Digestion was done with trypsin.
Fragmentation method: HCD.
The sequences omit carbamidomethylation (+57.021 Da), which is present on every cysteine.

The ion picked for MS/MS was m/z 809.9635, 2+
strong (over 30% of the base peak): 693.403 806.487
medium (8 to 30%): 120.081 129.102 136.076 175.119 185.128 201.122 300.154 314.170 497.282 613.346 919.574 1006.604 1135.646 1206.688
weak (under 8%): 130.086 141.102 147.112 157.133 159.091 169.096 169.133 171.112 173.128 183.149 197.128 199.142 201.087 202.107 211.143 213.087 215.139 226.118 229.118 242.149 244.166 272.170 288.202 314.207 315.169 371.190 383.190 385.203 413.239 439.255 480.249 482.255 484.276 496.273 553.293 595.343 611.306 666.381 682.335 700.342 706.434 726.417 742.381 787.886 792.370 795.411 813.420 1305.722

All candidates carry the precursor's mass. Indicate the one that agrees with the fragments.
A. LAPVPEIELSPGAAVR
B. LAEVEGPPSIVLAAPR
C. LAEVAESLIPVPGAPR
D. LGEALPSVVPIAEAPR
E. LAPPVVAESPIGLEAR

Best fit: C

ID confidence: very high, 99%
Annotated peaks: 141.102 internal AP-CO; 157.133 a2; 169.096 internal AP; 169.133 internal PV-CO; 171.112 internal VA; 173.128 internal SL-CO; 175.119 y1; 183.149 internal IP-CO; 185.128 b2; 197.128 internal PV; 201.087 internal AE; 201.122 internal SL; 211.143 internal IP; 226.118 internal PGA; 229.118 internal EV; 272.170 y2; 300.154 internal AEV; 314.170 b3; 314.207 internal SLI; 371.190 internal AEVA; 413.239 b4; 484.276 b5; 497.282 y5; 682.335 b7-H2O; 693.403 y7; 806.487 y8; 919.574 y9; 1006.604 y10; 1135.646 y11; 1206.688 y12